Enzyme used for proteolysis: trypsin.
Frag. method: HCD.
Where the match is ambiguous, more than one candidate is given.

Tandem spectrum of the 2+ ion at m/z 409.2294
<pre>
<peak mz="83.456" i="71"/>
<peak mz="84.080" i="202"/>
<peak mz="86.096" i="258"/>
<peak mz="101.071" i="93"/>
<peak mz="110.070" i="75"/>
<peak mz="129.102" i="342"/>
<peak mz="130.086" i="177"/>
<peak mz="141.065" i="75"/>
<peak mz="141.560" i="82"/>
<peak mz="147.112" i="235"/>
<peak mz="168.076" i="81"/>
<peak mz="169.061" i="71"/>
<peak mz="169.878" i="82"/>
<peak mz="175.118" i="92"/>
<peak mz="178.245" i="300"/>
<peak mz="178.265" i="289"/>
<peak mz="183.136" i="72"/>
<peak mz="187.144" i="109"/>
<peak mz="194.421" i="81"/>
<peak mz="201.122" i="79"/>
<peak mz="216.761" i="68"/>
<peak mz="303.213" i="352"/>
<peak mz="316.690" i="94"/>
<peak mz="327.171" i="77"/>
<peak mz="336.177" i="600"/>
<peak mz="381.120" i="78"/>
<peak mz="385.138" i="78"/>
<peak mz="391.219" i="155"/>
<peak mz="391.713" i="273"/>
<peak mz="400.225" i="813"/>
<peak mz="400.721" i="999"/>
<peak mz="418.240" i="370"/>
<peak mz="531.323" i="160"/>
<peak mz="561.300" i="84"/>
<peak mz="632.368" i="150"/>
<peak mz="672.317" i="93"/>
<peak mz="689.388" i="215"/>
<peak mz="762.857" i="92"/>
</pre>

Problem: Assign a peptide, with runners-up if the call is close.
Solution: QGTLDRK [99%]

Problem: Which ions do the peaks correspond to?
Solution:
ion	m/z
Imm-K-NH3	84.080
Imm-L/I	86.096
a1	101.071
y1-H2O	129.102
y1-NH3	130.086
y1	147.112
b2-H2O	168.076
b2-NH3	169.061
y2	303.213
y5++	316.690
b6-H2O++	327.171
b6++	336.177
b4	400.225
p-NH3++	400.721
y3	418.240
y4	531.323
y5	632.368
y6	689.388

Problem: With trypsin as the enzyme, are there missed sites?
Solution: 1, on the C-terminal side of R6.

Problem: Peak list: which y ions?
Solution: y1, y2, y3, y4, y5 and y6.

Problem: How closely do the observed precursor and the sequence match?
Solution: Calculated m/z: 409.2300; error: -1.4 ppm.